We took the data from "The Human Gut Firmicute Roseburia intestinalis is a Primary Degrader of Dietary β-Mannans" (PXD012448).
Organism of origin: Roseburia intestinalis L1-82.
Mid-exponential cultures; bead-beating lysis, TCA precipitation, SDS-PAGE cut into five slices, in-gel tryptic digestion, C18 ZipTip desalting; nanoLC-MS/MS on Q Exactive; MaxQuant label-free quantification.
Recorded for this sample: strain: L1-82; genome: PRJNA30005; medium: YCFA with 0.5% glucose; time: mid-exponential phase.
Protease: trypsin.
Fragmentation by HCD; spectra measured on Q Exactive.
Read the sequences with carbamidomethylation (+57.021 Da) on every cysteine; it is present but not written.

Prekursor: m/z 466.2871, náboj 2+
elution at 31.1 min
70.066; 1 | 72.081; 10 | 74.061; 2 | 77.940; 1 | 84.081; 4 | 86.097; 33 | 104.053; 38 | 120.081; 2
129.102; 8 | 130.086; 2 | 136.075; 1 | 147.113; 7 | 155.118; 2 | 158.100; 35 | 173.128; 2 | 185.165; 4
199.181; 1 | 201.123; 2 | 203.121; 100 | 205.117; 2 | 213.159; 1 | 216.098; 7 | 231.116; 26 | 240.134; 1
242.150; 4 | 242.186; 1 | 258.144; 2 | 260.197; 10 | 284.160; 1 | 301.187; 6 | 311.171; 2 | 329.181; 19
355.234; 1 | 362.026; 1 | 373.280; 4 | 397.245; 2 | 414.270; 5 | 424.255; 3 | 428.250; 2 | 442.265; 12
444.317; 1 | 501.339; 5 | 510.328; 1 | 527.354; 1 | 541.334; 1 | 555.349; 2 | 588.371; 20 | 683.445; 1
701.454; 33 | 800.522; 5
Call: MVISGALLK [secure]
PTMs: none | Molecular formula: C42H78N10O11S | Calculated mass: 930.5572 Da | Mass error: +2.6 ppm | Backbone bonds with an ion: 8 of 8 | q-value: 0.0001 | Protein: Acyl-CoA dehydrogenase, C-terminal domain protein (bcd, C7G575) | Protein positions: 376-384 | Taxon: Roseburia intestinalis | Precursor neutral mass: 930.560 Da
Peak labels:
- 147.11: y1
- 260.20: y2
- 373.28: y3
- 444.32: y4
- 501.34: y5
- 588.37: y6
- 701.45: y7
- 800.52: y8
- 231.12: b2
- 129.10: y1-18
- 130.09: y1-17
- 242.19: y2-18
- 683.45: y7-18
- 203.12: a2
- 173.13: internal IS-28
- 185.17: internal VI-28
- 201.12: internal IS
- 213.16: internal VI
- 216.10: internal SGA
- 240.13: internal ISG-18
- 242.15: internal GAL
- 258.14: internal ISG
- 329.18: internal ISGA
- 355.23: internal GALL
- 72.08: imm V
- 84.08: imm K-17
- 86.10: imm L/I
- 104.05: imm M